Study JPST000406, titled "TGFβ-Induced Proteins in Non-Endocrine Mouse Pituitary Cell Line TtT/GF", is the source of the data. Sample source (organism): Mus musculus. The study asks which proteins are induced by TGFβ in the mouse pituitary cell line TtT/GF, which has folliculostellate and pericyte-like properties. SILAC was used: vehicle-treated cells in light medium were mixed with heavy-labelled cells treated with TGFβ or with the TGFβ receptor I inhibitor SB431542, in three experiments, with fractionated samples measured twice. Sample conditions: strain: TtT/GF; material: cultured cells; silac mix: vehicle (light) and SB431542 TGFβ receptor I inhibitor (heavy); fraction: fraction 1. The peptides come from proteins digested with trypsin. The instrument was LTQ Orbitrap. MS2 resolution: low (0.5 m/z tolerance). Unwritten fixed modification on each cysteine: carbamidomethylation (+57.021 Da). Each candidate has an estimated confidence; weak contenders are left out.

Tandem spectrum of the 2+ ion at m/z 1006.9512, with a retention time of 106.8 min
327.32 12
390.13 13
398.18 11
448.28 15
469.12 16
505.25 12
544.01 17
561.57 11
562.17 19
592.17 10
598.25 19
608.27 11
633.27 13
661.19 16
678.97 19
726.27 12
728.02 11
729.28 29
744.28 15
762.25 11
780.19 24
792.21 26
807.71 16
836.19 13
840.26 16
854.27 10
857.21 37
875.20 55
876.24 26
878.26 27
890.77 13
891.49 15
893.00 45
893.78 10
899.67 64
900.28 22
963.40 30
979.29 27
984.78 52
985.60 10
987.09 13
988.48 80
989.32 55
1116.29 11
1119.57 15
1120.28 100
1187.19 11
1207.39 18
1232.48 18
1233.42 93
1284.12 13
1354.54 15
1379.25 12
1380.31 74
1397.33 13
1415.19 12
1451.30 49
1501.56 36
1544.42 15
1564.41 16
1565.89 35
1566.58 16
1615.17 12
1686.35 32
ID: GPEYDAFLDEFMEAASSK[Label:13C(6)], 99%
Theoretical neutral mass: 2011.8817 Da
Error: +3.1 ppm
Bond coverage: 10 of 17
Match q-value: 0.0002
Protein: NADP-dependent malic enzyme (Me1, P06801)
Position in protein: 218-235
Organism: Mus musculus
Observed mass: 2011.888 Da
Order taken from the database: G1-Y4, D9-F11, S16-K18
Identified fragments: y4 398.18 | y5 469.12 | y6 598.25 | y7 729.28 | y10 1120.28 | y11 1233.42 | y12 1380.31 | y13 1451.30 | y13(2+) 726.27 | y14 1566.58 | b5 562.17 | b6 633.27 | b7 780.19 | b8 893.00 | b13 1544.42 | b15 1686.35 | b5-H2O 544.01 | b7-H2O 762.25 | b8-H2O 875.20 | b12-H2O 1397.33